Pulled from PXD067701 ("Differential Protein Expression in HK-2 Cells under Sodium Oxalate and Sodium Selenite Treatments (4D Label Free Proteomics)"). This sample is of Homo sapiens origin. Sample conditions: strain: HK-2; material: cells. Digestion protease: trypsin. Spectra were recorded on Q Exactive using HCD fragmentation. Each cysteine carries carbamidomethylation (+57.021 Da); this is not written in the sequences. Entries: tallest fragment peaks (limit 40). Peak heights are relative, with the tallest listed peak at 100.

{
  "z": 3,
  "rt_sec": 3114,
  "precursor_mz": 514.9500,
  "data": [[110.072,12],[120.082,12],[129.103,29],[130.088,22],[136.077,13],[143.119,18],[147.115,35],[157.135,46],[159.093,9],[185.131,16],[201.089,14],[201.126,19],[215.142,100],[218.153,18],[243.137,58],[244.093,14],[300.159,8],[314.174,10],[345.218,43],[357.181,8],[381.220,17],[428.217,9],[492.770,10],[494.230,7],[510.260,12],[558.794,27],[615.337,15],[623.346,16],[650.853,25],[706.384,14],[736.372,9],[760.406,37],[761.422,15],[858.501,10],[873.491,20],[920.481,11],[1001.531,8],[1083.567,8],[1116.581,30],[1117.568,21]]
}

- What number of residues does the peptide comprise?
  Residue count: 13.

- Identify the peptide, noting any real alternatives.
  LEAIDQLHLEYAK (prob. 0.99)

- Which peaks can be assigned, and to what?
  215.142,a2
243.137,b2
157.135,internal-AI-CO
760.406,y6
147.115,y1
1116.581,y9
129.103,y1-H2O
558.794,y9++
650.853,y11++
130.088,y1-NH3
873.491,y7
201.126,y2-NH3
218.153,y2
381.220,y3
185.131,internal-AI
623.346,y5
615.337,y10++
244.093,internal-DQ
201.089,internal-EA
136.077,imm Y
510.260,y4
110.072,imm H
492.770,y8-NH3++
314.174,b3
428.217,internal-AIDQ
300.159,internal-AID
357.181,internal-IDQ

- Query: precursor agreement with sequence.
  theoretical_mz=514.9436; error=+12.4 ppm.